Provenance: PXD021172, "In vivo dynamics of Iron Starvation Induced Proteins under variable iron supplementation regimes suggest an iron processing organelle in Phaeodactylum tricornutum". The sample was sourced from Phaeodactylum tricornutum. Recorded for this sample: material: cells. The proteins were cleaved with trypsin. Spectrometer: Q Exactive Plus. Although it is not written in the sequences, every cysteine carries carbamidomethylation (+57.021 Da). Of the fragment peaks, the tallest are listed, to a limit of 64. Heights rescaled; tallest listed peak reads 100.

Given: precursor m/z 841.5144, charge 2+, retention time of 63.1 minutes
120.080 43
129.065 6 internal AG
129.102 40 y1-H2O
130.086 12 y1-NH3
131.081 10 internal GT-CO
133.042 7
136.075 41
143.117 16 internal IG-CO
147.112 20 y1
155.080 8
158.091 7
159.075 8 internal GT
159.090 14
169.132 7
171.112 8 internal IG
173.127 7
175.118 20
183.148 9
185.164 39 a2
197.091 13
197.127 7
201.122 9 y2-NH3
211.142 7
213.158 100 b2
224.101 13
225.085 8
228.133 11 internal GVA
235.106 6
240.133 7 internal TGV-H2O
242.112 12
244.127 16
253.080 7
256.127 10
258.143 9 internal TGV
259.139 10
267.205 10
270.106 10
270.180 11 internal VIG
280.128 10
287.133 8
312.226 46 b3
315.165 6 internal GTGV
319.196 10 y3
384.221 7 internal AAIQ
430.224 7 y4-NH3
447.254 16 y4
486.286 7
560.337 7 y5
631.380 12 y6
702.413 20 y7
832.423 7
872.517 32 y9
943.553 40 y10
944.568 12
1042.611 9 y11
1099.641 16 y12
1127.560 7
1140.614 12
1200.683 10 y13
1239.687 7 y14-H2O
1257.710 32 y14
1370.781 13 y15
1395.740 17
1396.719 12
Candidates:
#1 VLVIGTGVAGLAAIQTAK 99%
Modified residues: none; Precursor error: +0.3 ppm; Bond coverage: 14 of 17; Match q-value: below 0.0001; From protein: NAD(P) transhydrogenase, mitochondrial (PHATRDRAFT_23552, B7GC36); Position in protein: 217-234; Stretches of unproven order: V1-L2, G10-L11, T16-A17